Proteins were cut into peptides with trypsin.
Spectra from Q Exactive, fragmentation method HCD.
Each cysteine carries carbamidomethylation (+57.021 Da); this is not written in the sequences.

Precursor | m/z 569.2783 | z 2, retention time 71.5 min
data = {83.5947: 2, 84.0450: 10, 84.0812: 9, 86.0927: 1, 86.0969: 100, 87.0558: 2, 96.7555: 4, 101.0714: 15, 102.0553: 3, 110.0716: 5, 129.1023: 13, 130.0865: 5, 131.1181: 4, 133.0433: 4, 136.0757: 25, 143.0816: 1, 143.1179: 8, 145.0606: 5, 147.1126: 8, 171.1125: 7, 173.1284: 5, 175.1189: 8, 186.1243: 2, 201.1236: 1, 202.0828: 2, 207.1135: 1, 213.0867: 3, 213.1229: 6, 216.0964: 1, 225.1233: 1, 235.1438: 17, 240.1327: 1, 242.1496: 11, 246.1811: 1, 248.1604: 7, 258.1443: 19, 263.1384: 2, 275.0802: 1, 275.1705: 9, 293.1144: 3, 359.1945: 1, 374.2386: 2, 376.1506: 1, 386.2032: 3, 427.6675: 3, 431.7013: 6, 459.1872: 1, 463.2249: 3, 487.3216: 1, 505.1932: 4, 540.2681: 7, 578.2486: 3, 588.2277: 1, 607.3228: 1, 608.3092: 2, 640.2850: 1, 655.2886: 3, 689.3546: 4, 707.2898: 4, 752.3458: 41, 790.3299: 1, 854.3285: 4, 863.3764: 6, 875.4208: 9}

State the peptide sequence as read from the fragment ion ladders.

From precursor m/z 569.2783 and charge 2+, the neutral mass comes to 1136.542 Da.

In the y series, reading runs from the C-terminus and begins at water plus a proton (19.018):
y1 147.1126: +128.0948 = K
y2 248.1604: +101.0478 = T
y4 540.2681: +292.1077 = a mass that would fit E + Y
y5 655.2886: +115.0205 = D
y6 752.3458: +97.0572 = P
Spacing between the final y ion and MH+: 385.20 = a gap that this step does not resolve

The b ladder begins at 1.007 (a proton) and is read from the N-terminus:
b2 145.0606: +144.0533 = a mass that would fit G + S
b3 258.1443: +113.0837 = L/I
b4 386.2032: +128.0589 = Q

These singly charged ions give only part of the sequence: {144.0533}LQPD{292.1077}TK. Each L may be isoleucine.

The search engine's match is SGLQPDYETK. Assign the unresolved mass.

The gap of 144.0533 is SG, calculated 144.053.
The gap of 292.1077 is YE, calculated 292.106.
Peptide mass: 1136.535 Da (calculated).

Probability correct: 0.90
Fragment annotation:
  147.1126 y1 +K
  248.1604 y2 +T
  540.2681 y4 +YE
  655.2886 y5 +D
  752.3458 y6 +P
  145.0606 b2 +SG
  258.1443 b3 +L
  386.2032 b4 +Q
  129.1023 y1-H2O
  130.0865 y1-NH3
  359.1945 y3-H2O
  863.3764 y7-NH3
  431.7013 y7-H2O^2
  240.1327 b3-H2O
  143.1179 internal-GL-CO
  171.1125 internal-GL
  213.0867 internal-PD
  242.1496 internal-LQ
  293.1144 internal-YE
  376.1506 internal-PDY
  505.1932 internal-PDYE
  84.0450 E-H2O immonium
  84.0812 K-NH3 immonium
  86.0969 L/I immonium
  101.0714 Q immonium
  102.0553 E immonium
  136.0757 Y immonium